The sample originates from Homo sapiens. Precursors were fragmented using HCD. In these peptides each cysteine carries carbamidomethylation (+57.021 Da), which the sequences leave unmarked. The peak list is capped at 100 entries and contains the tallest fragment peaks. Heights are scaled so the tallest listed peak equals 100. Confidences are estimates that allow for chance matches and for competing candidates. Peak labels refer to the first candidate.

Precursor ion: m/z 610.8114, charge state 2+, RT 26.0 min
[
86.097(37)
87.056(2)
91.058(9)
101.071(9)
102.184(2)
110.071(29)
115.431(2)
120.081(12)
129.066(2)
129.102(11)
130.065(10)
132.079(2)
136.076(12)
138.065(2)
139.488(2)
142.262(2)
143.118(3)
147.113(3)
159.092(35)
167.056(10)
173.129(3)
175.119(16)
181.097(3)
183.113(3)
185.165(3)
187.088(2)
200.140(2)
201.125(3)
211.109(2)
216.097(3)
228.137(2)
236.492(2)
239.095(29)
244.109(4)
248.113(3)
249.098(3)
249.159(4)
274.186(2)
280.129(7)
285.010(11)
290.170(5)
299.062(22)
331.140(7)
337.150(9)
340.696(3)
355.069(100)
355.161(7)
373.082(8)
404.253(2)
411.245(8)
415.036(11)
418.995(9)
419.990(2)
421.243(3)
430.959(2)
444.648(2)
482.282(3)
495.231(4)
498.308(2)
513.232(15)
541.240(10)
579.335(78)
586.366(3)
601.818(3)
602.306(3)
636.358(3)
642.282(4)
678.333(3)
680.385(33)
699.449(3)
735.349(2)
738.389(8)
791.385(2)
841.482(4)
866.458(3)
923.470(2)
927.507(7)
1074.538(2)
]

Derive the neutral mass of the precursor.
Taking the proton mass 1.00728 off the m/z and then multiplying by 2 gives 1219.608 Da.

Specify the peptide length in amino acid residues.
Number of residues: 11.

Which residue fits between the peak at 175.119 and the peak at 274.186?
A residue mass of 99.068, that of valine (V), matches the observed gap of 99.067.

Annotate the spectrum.
- 101.071: immonium Q
- 110.071: immonium H
- 159.092: immonium W
- 175.119: y1
- 183.113: a2
- 211.109: b2
- 274.186: y2
- 280.129: b3-H2O
- 290.170: y5²⁺
- 331.140: int. SGW
- 337.150: b4-H2O
- 340.696: y6²⁺
- 355.161: b4
- 411.245: y3
- 482.282: y4
- 541.240: b5
- 579.335: y5
- 601.818: precursor-H2O²⁺
- 602.306: precursor-NH3²⁺
- 642.282: b6
- 680.385: y6
- 866.458: y7
- 923.470: y8

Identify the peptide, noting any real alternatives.
[Gln->pyro-Glu]-QVSGWTPAHVR
Assignment confidence: very strong, 99%